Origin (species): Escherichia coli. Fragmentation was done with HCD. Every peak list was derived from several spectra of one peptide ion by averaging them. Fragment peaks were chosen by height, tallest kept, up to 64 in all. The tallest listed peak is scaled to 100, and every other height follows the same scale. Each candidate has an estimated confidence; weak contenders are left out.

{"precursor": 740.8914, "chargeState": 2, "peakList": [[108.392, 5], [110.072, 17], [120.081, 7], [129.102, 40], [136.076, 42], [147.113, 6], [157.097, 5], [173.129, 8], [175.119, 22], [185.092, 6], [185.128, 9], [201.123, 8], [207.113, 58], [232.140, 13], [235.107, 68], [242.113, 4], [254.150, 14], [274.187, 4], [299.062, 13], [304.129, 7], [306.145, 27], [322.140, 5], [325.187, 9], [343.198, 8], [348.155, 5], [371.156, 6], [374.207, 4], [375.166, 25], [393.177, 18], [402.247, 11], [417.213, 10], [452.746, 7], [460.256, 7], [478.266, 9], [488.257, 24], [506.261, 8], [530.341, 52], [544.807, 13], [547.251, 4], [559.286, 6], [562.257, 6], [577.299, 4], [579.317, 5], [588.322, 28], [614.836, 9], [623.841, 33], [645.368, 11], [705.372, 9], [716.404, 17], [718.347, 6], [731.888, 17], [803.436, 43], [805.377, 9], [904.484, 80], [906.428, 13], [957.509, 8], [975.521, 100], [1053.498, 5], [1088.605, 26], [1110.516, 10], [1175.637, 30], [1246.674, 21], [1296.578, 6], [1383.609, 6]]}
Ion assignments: 175.119 y1 +R, 274.187 y2 +V, 402.247 y4 +GA, 530.341 y5 +K, 645.368 y6 +D, 716.404 y7 +A, 803.436 y8 +S, 904.484 y9 +T, 452.746 y9++, 975.521 y10 +A, 1088.605 y11 +L, 544.807 y11++, 1175.637 y12 +S, 588.322 y12++, 1246.674 y13 +A, 623.841 y13++, 705.372 y14++ +Y, 235.107 b2 +AY, 306.145 b3 +A, 393.177 b4 +S, 506.261 b5 +L, 577.299 b6 +A, 957.509 y10-H2O, 579.317 y12-H2O++, 614.836 y13-H2O++, 375.166 b4-H2O, 559.286 b6-H2O, 207.113 a2, 478.266 a5, 731.888 parent-H2O++, 173.129 internal SL-CO, 185.128 internal LA, 201.123 internal SL, 304.129 internal YAS-H2O, 322.140 internal YAS, 343.198 internal ASLA, 136.076 imm(Y)
Potential peptides:
- AYASLATSADKGAVR (high, 99%)
Modifications: none
Elemental formula: C63H105N19O22
Source protein: Dihydroxy-acid dehydratase (ilvD, P05791)
Residues: 595-609
Residues the ladder does not order: G12-A13